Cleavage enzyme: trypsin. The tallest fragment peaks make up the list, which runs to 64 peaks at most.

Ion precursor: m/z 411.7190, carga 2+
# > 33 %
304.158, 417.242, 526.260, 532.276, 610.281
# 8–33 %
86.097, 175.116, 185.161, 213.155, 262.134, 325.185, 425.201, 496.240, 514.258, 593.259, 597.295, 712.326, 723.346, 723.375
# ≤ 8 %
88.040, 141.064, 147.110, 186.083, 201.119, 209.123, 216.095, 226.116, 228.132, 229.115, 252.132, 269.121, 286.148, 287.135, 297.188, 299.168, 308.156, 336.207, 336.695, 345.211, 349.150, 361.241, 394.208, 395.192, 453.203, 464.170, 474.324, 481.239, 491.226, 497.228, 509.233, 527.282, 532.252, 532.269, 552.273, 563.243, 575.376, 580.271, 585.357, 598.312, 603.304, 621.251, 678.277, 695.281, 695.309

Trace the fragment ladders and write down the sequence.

The precursor appears at m/z 411.7190 with charge 2+; its neutral mass is 821.423 Da.

In the y series, reading runs from the C-terminus and begins at water plus a proton (19.018):
y1 147.110: +128.092 = K
y3 425.201: +278.091 = possibly D + Y, or F + M, or M + M(+15.99) (order not shown)
y4 496.240: +71.039 = A
y5 610.281: +114.041 = N
y6 723.375: +113.094 = L/I
Difference between MH+ and the last y ion: 99.06 = V

These singly charged ions give only part of the sequence: VLNA[gap 278.091]K. L is written for L/I.

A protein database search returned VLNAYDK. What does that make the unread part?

Gap 278.091 -> YD (278.090)
Calculated mass 821.428 Da; observed 821.423 Da.

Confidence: fairly confident, 95%
Annotation: 147.110 y(1) +K | 425.201 y(3) +YD | 496.240 y(4) +A | 610.281 y(5) +N | 723.375 y(6) +L | 593.259 y(5)-NH3 | 299.168 int(LNA) | 349.150 int(NAY) | 86.097 immonium L/I | 88.040 immonium D